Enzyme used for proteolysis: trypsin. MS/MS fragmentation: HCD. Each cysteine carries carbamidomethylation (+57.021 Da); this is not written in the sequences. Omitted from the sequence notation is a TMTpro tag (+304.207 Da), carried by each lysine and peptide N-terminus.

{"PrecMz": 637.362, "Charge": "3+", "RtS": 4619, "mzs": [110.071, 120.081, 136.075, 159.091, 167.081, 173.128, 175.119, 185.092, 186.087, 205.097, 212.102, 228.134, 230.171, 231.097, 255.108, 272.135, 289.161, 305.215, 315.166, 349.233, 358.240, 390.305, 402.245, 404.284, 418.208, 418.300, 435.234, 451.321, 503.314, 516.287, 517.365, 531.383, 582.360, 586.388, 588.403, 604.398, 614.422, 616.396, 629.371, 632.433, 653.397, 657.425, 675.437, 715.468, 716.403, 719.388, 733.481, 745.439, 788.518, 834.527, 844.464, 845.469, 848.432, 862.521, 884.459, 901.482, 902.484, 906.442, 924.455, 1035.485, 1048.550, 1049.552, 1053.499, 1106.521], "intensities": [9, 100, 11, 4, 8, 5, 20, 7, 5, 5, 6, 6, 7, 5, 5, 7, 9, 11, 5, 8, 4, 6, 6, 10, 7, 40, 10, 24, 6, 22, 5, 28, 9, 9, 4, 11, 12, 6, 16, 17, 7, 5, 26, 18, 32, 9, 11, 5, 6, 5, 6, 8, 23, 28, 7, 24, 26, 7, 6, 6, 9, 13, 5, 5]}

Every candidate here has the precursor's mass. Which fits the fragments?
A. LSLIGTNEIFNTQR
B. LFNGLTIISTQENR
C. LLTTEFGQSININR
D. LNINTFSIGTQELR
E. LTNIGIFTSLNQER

Answer: C (LLTTEFGQSININR).

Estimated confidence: very strong, 99%
Matched peaks: imm F at 120.081 | b1 at 418.300 | y6 at 716.403 | b5 at 862.521 | b2 at 531.383 | y8 isotope at 902.484 | y8 at 901.482 | y4 at 516.287 | y1 at 175.119 | b4-H2O at 715.468 | b3 at 632.433 | y5 at 629.371 | b3-H2O at 614.422 | b4 at 733.481 | tag ion at 305.215 | y9 at 1048.550 | y2 at 289.161 | y8-NH3 at 884.459 | y2-NH3 at 272.135 | int(IN) at 228.134 | y3 at 402.245 | a1 at 390.305 | y7 at 844.464 | int(GQ) at 186.087 | a5 at 834.527 | int(TE) at 231.097 | int(FG) at 205.097 | int(SIN) at 315.166